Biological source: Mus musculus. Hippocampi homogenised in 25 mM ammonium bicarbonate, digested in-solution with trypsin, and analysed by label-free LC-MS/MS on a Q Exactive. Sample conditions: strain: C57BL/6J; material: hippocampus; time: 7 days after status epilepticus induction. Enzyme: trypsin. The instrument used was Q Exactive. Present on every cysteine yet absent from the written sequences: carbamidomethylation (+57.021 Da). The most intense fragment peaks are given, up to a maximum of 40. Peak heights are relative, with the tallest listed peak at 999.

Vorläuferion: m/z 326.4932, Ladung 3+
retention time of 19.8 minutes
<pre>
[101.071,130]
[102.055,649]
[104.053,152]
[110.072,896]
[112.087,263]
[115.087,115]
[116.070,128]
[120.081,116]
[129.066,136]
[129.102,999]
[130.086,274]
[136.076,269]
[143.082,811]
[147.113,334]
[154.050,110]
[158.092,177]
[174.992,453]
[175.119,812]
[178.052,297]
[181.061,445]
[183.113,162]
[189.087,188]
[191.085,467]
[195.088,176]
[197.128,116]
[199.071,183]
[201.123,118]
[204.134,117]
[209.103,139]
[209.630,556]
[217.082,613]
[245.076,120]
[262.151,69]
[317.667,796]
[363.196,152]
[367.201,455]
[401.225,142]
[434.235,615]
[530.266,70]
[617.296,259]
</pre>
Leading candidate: DEVSESRR (prob. 98%)
Elemental formula: C37H64N14O17 | Error: +0.4 ppm | Cleavages seen: 4 of 7 | Observed mass: 976.458 Da
Peak annotations:
175.119: y1
317.667: y5^2
102.055: immonium E
217.082: a2
209.630: y3^2
367.201: y6^2
112.087: immonium R-NH3
617.296: y5-NH3
158.092: y1-NH3
401.225: y3-NH3
245.076: b2
530.266: y4-NH3